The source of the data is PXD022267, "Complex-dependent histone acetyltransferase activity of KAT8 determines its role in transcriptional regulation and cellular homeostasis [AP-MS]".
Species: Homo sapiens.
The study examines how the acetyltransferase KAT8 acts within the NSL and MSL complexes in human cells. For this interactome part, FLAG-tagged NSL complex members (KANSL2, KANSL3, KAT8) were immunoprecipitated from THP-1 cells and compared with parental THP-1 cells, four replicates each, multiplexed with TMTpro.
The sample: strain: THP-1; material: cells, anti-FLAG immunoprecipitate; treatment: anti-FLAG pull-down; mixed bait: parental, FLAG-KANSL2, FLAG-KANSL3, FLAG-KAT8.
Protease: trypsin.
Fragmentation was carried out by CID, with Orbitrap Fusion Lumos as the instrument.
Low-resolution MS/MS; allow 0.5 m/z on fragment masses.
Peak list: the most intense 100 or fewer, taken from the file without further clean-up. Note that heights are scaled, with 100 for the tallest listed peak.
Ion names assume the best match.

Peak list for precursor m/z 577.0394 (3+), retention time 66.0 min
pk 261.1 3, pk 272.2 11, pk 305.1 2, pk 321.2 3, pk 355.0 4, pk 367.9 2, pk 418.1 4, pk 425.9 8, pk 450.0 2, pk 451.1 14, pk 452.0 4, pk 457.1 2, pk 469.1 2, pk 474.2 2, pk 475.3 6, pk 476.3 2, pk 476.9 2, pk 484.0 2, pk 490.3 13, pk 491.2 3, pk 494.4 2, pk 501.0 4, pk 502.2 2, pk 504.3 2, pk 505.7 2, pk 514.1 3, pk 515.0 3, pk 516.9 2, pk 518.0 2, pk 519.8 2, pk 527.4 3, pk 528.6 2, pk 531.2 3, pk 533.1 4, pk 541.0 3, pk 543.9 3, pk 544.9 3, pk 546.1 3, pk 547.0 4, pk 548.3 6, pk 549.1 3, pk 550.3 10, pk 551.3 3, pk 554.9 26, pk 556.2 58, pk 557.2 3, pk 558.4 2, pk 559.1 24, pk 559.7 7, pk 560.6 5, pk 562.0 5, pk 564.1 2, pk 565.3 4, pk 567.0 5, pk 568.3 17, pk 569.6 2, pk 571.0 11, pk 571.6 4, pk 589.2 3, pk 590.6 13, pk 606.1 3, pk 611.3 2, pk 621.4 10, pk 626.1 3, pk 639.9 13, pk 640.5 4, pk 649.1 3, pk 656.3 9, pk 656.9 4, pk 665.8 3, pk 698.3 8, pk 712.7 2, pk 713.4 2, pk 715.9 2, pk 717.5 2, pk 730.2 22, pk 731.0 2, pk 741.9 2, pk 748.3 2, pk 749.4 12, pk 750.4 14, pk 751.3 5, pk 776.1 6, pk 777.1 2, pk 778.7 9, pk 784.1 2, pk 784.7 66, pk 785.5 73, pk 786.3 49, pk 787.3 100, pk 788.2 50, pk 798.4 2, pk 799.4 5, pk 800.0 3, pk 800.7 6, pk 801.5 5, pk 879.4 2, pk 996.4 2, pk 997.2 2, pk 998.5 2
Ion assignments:
451.1	y1 +K[TMTpro]
550.3	y2 +V
621.4	y3 +A
750.4	y4 +E
879.4	y5 +E
656.3	y6^2+ +K[TMTpro]
418.1	b1 +[TMTpro]-I
490.3	b3^2+ +K[TMTpro]E
554.9	b4^2+ +E
590.6	b5^2+ +A
639.9	b6^2+ +V
571.0	precursor-H2O^3+
452.0	y1 isotope
551.3	y2 isotope
751.3	y4 isotope
Best match: [TMTpro]-IK[TMTpro]EEAVK[TMTpro], 90%
Modified residues: a TMTpro tag on the N-terminus, a TMTpro tag on K2 and a TMTpro tag on K7
Calculated mass: 1728.0967 Da
Precursor error: -0.2 ppm
Intensity explained: 17%
Bond coverage: 6 of 6
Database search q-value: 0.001
Protein: Ribosomal L1 domain-containing protein 1 (RSL1D1, O76021)
Residues: 434-440
Measured neutral mass: 1728.096 Da
Order not fixed by the main ion series: none